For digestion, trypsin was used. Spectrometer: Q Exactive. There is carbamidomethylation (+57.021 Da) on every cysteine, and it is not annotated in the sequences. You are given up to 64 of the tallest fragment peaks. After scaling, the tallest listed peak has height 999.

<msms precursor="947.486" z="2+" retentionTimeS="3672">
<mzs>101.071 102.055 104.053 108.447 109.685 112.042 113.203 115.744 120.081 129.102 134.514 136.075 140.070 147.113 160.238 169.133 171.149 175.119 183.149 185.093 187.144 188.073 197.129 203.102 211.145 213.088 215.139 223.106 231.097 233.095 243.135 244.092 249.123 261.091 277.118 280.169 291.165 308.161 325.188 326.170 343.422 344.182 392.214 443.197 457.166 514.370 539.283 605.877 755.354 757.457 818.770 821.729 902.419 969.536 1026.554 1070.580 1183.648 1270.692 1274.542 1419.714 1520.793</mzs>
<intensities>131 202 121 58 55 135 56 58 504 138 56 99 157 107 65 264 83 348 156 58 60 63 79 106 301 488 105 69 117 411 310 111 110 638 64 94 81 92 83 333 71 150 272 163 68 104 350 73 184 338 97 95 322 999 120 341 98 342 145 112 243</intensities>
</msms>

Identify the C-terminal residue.
Arginine [R].

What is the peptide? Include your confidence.
1) MEISYSLTPDNEIILR: 99%

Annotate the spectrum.
102.055 = Imm-E | 104.053 = Imm-M | 136.075 = Imm-Y | 175.119 = y1 | 233.095 = a2 | 261.091 = b2 | 443.197 = b4-H2O | 514.370 = y4 | 757.457 = y6 | 969.536 = y8 | 1070.580 = y9 | 1183.648 = y10 | 1270.692 = y11 | 1520.793 = y13
Probably mixed in: ETLEFENEFSEFTGSK (2+), giving 147.113 = y1 | 231.097 = b2 | 291.165 = y3 | 344.182 = b3 | 392.214 = y4 | 539.283 = y5 | 755.354 = y7 | 902.419 = y8